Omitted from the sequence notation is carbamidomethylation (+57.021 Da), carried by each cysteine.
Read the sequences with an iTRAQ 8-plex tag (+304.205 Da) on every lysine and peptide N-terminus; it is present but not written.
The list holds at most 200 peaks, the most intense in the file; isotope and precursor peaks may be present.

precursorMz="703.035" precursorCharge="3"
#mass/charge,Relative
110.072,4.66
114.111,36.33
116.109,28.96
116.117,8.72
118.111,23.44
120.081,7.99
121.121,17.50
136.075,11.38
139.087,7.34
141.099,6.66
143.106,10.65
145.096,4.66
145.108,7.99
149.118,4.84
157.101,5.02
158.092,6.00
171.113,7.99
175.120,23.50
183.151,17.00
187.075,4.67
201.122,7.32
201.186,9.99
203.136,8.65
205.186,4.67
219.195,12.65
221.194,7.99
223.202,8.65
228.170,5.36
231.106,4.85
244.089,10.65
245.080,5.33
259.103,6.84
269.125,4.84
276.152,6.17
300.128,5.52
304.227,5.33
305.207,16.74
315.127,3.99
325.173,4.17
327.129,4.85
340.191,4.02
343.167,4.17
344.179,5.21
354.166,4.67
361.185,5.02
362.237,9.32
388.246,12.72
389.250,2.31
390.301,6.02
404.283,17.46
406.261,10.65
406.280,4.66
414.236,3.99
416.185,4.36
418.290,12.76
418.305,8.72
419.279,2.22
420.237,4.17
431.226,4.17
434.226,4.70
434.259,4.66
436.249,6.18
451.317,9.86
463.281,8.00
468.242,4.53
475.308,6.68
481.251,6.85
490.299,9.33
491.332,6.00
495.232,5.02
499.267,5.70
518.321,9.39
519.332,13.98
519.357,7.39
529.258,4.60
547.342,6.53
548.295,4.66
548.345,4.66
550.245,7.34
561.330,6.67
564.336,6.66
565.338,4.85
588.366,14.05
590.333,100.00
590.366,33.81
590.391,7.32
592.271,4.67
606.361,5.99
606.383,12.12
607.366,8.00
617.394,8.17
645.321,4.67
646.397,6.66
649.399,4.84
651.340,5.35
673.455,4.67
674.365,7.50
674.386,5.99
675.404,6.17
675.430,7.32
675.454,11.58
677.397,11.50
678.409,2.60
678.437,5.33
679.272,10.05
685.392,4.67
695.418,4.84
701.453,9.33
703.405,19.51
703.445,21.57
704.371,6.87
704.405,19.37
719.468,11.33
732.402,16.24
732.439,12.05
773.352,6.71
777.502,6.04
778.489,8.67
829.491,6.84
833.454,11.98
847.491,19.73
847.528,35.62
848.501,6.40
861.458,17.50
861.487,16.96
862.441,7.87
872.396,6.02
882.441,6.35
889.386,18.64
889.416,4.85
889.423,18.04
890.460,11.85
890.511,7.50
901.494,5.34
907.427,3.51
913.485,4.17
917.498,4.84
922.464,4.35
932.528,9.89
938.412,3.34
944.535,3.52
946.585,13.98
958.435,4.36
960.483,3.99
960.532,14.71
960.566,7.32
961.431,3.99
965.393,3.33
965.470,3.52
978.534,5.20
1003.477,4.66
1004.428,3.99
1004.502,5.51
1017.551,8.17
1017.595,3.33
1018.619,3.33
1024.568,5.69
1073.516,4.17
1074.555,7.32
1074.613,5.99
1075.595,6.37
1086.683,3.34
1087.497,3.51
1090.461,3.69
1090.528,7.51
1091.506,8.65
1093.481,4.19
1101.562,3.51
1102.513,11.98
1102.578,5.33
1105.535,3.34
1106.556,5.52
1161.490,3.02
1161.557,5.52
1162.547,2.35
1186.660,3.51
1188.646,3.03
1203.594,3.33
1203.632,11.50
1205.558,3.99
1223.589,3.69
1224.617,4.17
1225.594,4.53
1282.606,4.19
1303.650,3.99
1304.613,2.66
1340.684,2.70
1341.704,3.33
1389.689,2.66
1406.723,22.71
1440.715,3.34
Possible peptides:
* TLSLQVASNPIECSQR [0.99]
Modifications: only the fixed ones
Molecular formula: C81[13C]7H151N26[15N]O30S
Theoretical neutral mass: 2106.1046 Da
Intensity explained: 19%
Cleavages seen: 11 of 15
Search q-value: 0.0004
Peak assignments: 114.111 [tag reporter]; 116.109 [tag reporter]; 116.117 [tag reporter]; 118.111 [tag reporter]; 121.121 [tag reporter]; 158.092 [y1-17]; 175.120 [y1]; 406.261 [b1]; 519.357 [b2]; 550.245 [y4]; 588.366 [b3-18]; 606.383 [b3]; 679.272 [y5]; 719.468 [b4]; 847.528 [b5]; 872.396 [y7-17]; 889.423 [y7]; 946.585 [b6]; 1003.477 [y8]; 1161.557 [y10]

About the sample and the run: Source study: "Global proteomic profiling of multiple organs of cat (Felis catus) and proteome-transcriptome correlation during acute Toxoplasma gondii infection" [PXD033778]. The sample was taken from Felis catus. The sample: time: 7 days post-infection. Cleavage enzyme: trypsin. The instrument used was TripleTOF 5600.